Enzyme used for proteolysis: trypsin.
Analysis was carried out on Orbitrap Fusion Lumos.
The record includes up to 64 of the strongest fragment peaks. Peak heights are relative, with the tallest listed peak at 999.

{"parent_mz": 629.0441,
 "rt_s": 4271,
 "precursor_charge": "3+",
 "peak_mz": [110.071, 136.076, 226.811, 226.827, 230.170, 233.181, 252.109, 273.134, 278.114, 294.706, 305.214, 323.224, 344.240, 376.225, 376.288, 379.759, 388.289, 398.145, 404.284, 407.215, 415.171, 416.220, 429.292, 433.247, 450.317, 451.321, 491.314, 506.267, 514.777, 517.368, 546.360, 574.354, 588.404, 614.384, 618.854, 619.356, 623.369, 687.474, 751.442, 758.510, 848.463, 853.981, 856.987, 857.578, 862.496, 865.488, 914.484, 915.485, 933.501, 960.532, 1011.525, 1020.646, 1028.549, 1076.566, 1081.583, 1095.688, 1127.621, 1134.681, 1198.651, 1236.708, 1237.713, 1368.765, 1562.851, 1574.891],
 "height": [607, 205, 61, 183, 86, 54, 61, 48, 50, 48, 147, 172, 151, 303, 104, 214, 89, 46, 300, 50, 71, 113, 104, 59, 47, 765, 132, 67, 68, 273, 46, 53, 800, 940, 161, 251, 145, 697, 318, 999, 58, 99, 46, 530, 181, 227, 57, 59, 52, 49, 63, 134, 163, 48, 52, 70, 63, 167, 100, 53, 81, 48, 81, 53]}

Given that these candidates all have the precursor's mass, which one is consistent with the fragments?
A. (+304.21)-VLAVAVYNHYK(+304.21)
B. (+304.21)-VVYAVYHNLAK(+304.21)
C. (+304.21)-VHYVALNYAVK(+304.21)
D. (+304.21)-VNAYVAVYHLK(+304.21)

Chosen: A ((+304.21)-VLAVAVYNHYK(+304.21)).

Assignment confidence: almost certain, 99%
Fragment assignments: 110.07 -> immonium H; 136.08 -> immonium Y; 252.11 -> internal-NH; 278.11 -> internal-YN; 305.21 -> tag ion; 376.23 -> y3++; 376.29 -> a1; 404.28 -> b1; 415.17 -> internal-YNH; 433.25 -> y4++; 451.32 -> y1; 506.27 -> y5-NH3++; 514.78 -> y5++; 517.37 -> b2; 588.40 -> b3; 614.38 -> y2; 623.37 -> parent-NH3+++; 687.47 -> b4; 751.44 -> y3; 758.51 -> b5; 848.46 -> y4-NH3; 857.58 -> b6; 865.49 -> y4; 1011.53 -> y5-NH3; 1020.65 -> b7; 1028.55 -> y5; 1127.62 -> y6; 1134.68 -> b8; 1198.65 -> y7; 1368.77 -> y9